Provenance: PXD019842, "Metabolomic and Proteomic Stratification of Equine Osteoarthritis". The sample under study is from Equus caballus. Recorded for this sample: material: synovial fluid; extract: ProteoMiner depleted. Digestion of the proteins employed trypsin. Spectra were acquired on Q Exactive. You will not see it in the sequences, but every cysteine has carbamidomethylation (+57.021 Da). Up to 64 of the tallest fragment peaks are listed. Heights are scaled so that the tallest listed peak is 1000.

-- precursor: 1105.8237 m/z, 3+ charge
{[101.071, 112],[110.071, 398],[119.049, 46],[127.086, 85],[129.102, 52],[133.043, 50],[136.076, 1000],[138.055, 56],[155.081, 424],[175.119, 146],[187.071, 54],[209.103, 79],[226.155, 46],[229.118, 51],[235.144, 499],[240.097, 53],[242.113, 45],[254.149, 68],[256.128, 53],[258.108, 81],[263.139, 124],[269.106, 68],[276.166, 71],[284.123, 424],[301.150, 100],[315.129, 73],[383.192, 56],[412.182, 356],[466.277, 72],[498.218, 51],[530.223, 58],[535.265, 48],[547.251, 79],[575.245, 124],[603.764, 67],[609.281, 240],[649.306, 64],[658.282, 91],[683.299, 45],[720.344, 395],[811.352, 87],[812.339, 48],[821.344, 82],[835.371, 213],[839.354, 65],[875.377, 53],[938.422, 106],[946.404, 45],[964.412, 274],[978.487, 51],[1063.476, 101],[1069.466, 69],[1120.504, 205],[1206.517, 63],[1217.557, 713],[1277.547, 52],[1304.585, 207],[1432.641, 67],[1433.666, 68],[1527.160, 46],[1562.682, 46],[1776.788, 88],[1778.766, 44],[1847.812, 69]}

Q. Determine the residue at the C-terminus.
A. Arginine, R.

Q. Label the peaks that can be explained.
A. y1 at 175.119, y2 at 276.166, y4 at 535.265, y5 at 649.306, y6 at 720.344, y7 at 835.371, y8 at 964.412, y9 at 1063.476, y10 at 1120.504, y11 at 1217.557, y11++ at 609.281, y12 at 1304.585, y13 at 1432.641, y16 at 1776.788, y17 at 1847.812, y27++ at 1527.160, b2 at 263.139, b8 at 938.422, y8-H2O at 946.404, a2 at 235.144, int PG-CO at 127.086, int PG at 155.081, int GE at 187.071, int HA at 209.103, int VE at 229.118, int EQ-H2O at 240.097, int SPG at 242.113, int PGV at 254.149, int EQ at 258.108, int MH at 269.106, int PGE at 284.123, int GEQ at 315.129, int PGVE at 383.192, int PGEQ at 412.182, int PGVED at 498.218, int PGEQY at 575.245, immonium Q at 101.071, immonium H at 110.071, immonium C(cam) at 133.043, immonium Y at 136.076

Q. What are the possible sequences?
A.
1) VYPGEQYTYVMHASQEQSPGVEDANCVTR, very strong

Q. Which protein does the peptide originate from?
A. Ceruloplasmin (CP, F6PQ46), residues 148 to 176.

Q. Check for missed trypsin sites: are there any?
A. No missed sites.

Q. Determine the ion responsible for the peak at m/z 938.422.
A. The ion at m/z 938.422 is b8, corresponding to the first 8 residues (VYPGEQYT), charge 1+.

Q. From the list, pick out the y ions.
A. y1, y2, y4, y5, y6, y7, y8, y9, y10, y11, y12, y13, y16, y17 and y27.